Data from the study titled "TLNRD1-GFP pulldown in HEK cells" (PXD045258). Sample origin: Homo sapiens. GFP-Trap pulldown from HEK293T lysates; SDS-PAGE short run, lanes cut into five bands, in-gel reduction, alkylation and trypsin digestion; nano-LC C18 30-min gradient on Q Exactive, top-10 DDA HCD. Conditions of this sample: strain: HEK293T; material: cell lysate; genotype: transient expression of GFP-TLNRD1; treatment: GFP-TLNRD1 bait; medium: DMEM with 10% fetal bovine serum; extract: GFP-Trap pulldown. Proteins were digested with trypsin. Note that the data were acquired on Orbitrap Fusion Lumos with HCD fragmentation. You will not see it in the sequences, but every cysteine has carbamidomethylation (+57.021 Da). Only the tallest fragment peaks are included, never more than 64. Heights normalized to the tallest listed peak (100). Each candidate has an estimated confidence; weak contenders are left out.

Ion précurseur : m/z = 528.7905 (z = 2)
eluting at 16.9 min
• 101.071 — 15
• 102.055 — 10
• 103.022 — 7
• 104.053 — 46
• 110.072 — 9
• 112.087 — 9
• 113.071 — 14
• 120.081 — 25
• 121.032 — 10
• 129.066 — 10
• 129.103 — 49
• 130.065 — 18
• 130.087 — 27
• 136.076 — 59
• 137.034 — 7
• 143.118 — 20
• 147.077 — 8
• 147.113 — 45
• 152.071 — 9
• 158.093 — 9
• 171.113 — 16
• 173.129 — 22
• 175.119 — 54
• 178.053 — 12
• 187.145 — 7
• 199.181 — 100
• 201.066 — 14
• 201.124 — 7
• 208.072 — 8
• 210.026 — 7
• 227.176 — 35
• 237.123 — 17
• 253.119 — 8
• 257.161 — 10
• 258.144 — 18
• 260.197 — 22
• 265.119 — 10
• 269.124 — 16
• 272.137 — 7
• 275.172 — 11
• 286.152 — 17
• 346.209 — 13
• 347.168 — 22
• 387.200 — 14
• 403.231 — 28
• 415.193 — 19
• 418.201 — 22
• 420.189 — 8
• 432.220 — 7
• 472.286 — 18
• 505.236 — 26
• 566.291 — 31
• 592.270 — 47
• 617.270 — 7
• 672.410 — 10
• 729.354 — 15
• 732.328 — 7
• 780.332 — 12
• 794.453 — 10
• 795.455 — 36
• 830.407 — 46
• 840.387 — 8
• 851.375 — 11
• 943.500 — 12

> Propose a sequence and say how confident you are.
ILTYYGAQK
Certainty: very strong, 99%

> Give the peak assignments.
199.181 → a2
136.076 → imm. Y
129.103 → y1-H2O
830.407 → y7
147.113 → y1
227.176 → b2
566.291 → y5
403.231 → y4
130.087 → y1-NH3
258.144 → y2-NH3
101.071 → imm. Q
729.354 → y6
346.209 → y3
275.172 → y2
257.161 → y2-H2O
420.189 → int YGAQ

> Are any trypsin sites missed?
Zero.

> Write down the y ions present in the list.
y1, y2, y3, y4, y5, y6 and y7.